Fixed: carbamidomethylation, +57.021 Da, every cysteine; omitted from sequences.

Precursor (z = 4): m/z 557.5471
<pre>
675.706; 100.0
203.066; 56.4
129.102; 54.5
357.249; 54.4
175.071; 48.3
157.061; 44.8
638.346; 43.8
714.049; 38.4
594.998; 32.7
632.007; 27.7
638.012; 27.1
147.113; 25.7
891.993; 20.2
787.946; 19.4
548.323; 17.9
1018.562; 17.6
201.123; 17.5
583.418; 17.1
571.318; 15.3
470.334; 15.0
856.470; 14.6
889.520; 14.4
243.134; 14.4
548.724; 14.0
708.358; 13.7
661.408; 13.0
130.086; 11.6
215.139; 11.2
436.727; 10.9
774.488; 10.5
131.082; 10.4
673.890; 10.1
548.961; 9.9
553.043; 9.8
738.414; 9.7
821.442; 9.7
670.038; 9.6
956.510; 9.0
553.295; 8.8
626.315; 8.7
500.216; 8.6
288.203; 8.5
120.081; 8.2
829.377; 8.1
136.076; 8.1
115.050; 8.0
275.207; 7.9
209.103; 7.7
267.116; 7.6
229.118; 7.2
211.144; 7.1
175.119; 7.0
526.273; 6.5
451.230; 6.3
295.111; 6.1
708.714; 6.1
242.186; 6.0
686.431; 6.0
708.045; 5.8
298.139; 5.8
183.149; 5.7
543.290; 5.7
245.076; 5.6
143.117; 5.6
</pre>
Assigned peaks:
y1 +K 147.113
y2 +K 275.207
y4 +CL 548.323
y5 +L 661.408
y6 +L 774.488
y7 +D 889.520
y8 +E 1018.562
y11(2+) +SLK 673.890
y12(2+) +E 738.414
y13(2+) +V 787.946
y14(2+) +H 856.470
y14(3+) 571.318
y15(2+) +A 891.993
y15(3+) 594.998
y16(2+) +E 956.510
y16(3+) 638.012
y17(3+) +L 675.706
y18(3+) +D 714.049
b2 +SD 203.066
y1-H2O 129.102
y1-NH3 130.086
b3-H2O 298.139
a2 175.071
precursor-H2O(4+) 553.043
precursor-NH3(4+) 553.295
internal SL 201.123
internal AH 209.103
internal LE-CO 215.139
internal DL 229.118
internal LK 242.186
internal LE 243.134
internal ED 245.076
internal LEAH 451.230
y16(3+) M+1 638.346
Peptide call: SDLEAHVESLKEDLLCLKK (99%)
Formula: C96H163N25O33S
Mass error: +1.2 ppm
Protein: Keratin, type I cytoskeletal 40 (KRT40, Q6A162)
Species: Homo sapiens
Neutral mass: 2226.159 Da

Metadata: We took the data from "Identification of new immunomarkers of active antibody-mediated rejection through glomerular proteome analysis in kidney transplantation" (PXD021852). Sample from Homo sapiens. Sample conditions: material: laser-microdissected glomeruli from FFPE kidney allograft biopsy. Peptides were generated by digestion with trypsin. Note that the instrument was Orbitrap Fusion Lumos.